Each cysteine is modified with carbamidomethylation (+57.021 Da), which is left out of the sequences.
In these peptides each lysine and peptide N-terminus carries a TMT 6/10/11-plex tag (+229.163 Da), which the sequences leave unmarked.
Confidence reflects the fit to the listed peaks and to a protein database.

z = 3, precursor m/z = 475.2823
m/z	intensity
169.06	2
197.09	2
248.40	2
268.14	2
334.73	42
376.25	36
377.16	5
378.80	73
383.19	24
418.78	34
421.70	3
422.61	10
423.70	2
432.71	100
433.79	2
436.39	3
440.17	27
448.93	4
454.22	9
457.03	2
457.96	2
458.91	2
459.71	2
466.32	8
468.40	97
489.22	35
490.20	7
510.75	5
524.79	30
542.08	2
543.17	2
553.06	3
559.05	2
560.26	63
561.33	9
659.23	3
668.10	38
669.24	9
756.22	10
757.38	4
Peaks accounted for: 376.25 -> y1 +K; 489.22 -> y2 +L; 560.26 -> y3 +A; 659.23 -> y4 +V; 756.22 -> y5 +P; 378.80 -> y5^2; 436.39 -> y6^2 +D; 553.06 -> b3 +AHD; 668.10 -> b4 +D; 334.73 -> b4^2; 383.19 -> b5^2 +P; 432.71 -> b6^2 +V; 468.40 -> b7^2 +A; 524.79 -> b8^2 +L; 377.16 -> y1 iso1; 490.20 -> y2 iso1; 561.33 -> y3 iso1; 669.24 -> b4 iso1; 757.38 -> y5 iso1
Best hit: AHDDPVALK (confidence 99%)
Precursor mass error: +1.0 ppm | Explained intensity: 82% | Bond coverage: 6 of 8 | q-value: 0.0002 | From protein: Bifunctional heparan sulfate N-deacetylase/N-sulfotransferase 1 (Ndst1, Q3UHN9) | Residues: 719-727 | Taxon: Mus musculus | Neutral mass: 1422.825 Da | Order not shown by the fragments: A1-D3

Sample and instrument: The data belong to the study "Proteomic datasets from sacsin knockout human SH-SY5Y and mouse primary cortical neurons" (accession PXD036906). Origin (species): Mus musculus. Peptides were produced with trypsin as the protease. Fragmentation | CID. MS2 resolution: low (0.5 m/z tolerance).